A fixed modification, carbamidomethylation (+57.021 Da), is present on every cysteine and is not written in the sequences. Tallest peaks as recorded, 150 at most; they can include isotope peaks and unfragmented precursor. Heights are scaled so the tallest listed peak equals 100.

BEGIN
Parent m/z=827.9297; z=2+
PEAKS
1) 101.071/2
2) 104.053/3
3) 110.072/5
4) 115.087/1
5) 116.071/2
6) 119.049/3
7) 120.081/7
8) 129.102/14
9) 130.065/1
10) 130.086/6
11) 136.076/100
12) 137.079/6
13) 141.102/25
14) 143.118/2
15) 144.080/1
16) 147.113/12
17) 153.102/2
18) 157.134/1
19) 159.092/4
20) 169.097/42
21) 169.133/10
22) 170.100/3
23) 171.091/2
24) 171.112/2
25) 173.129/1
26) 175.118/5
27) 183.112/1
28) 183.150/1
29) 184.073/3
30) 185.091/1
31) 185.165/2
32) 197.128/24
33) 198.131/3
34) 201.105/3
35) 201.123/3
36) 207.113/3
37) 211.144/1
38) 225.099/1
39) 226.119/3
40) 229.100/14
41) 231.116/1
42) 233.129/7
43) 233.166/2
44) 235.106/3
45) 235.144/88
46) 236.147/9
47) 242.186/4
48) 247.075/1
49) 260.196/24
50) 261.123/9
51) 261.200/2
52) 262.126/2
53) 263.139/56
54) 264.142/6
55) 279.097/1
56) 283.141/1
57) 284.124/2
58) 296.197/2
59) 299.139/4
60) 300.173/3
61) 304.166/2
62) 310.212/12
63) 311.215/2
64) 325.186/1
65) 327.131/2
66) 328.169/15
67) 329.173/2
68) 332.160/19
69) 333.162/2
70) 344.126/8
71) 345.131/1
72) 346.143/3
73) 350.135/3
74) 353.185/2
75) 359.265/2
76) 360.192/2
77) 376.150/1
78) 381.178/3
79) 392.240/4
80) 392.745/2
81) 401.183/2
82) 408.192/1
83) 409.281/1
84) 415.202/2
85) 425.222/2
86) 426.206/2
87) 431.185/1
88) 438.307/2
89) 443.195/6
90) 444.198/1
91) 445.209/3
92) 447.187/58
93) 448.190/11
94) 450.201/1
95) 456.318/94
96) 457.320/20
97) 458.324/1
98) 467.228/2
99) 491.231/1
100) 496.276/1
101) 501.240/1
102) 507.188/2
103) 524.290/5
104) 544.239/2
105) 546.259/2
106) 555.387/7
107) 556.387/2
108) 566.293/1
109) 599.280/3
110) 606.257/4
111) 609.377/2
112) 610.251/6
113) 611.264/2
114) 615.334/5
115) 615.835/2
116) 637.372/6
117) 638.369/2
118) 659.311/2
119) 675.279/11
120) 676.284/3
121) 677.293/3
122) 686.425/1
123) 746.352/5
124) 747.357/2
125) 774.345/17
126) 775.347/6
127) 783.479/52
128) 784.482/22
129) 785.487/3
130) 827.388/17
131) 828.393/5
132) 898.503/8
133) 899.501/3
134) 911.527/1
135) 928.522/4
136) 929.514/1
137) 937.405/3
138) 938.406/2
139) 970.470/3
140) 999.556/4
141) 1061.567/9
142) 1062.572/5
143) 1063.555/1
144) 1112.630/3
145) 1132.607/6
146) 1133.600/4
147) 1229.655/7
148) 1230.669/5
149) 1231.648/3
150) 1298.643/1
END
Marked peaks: imm(M) 104.05, y1-18 129.10, y1-17 130.09, imm(Y) 136.08, imm(Y)+i 137.08, int(PA-28) 141.10, y1 147.11, int(PA) 169.10, int(VP-28) 169.13, int(PA)+i 170.10, int(VP) 197.13, int(VP)+i 198.13, int(PM-28) 201.11, int(AY-28) 207.11, int(PM) 229.10, int(MV) 231.12, int(YP-28) 233.13, int(AY) 235.11, a2 235.14, a2+i 236.15, y2-18 242.19, y2 260.20, int(YP) 261.12, y2+i 261.20, int(YP)+i 262.13, b2 263.14, b2+i 264.14, int(YD) 279.10, int(VPV) 296.20, int(YY-28) 299.14, int(PVI) 310.21, int(PVI)+i 311.22, int(YY) 327.13, int(PMV) 328.17, int(PMV)+i 329.17, int(YPA) 332.16, int(YPA)+i 333.16, int(DPM) 344.13, int(DPM)+i 345.13, int(AYD) 350.14, y3 359.27, int(YDP) 376.15, y7^2 392.24, y7^2+i 392.75, b3-18 408.19, int(VPVI) 409.28, int(PMVP) 425.22, b3 426.21, y4-18 438.31, int(DPMV) 443.20, int(DPMV)+i 444.20, int(PAYD) 447.19, int(PAYD)+i 448.19, y4 456.32, y4+i 457.32, y4+2i 458.32, int(YDPM) 507.19, int(PMVPV) 524.29, int(PAYDP) 544.24, y5 555.39, y5+i 556.39, y11^2 615.33, y11^2+i 615.84, int(PMVPVI) 637.37, int(PAYDPM) 675.28, int(PAYDPM)+i 676.28, int(PAYDPM)+2i 677.29, y6 686.43, y7 783.48, y7+i 784.48, y7+2i 785.49, y8 898.50, y8+i 899.50, y9 1061.57, y9+i 1062.57, y10 1132.61, y11 1229.66, y11+i 1230.67
Best match: VYYPAYDPMVPVIK 0.99
Precursor mass error: -1.7 ppm; Intensity explained: 83%; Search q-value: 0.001; Species: Neurospora crassa

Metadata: The sample analysed here came from Neurospora crassa. Protease: trypsin. Acquired on Q Exactive.